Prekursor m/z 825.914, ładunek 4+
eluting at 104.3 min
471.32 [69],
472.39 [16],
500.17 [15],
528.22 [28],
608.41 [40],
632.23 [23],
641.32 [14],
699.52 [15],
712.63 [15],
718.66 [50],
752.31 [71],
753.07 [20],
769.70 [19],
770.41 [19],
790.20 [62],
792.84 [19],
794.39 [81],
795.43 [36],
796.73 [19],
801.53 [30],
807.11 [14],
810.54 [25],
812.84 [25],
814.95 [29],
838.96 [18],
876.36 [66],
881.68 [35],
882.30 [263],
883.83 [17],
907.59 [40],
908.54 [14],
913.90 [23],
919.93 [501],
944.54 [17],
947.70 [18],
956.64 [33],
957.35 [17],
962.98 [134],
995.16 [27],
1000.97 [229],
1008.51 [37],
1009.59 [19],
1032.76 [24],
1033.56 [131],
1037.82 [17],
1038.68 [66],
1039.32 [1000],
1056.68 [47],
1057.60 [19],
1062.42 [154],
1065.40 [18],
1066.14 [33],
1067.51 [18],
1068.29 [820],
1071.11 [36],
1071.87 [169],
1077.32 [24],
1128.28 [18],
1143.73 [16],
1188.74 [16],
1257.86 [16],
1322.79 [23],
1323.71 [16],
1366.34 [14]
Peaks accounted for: 471.32: y4, 608.41: y5, 794.39: y6, 907.59: y7, 1008.51: y8, 632.23: y16³⁺, 1077.32: y19²⁺, 752.31: y20³⁺, 919.93: y24³⁺, 962.98: y25³⁺, 1000.97: y26³⁺, 1039.32: y27³⁺, 528.22: b5-NH3, 1068.29: y28³⁺ or y19-H2O²⁺, 472.39: y4+i, 795.43: y6+i, 908.54: y7+i, 1009.59: y8+i
Best hit: VSDNELEFLTGSDKIDDETALTLWHPNLK, 0.99
Modifications: none; Calculated monoisotopic mass: 3299.6198 Da; Share of listed intensity explained: 64%

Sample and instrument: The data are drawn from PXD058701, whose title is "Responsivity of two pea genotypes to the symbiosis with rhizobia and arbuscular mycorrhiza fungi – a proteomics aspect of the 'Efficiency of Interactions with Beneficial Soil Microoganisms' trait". The material is from Lathyrus oleraceus. Roots ground frozen, phenol extraction with methanol/ammonium acetate precipitation, TCEP/iodoacetamide, trypsin digestion, C18 stage-tip cleanup; label-free nanoLC (PepMap C18) DDA on LTQ-Orbitrap XL. The sample: strain: k-3358 (low responsive); material: root; treatment: non-inoculated control; time: 4 weeks growth; medium: non-sterile soil. The protease here was trypsin. The technique used to fragment the peptides was CID. The fragment scans are low resolution (about ±0.5 m/z).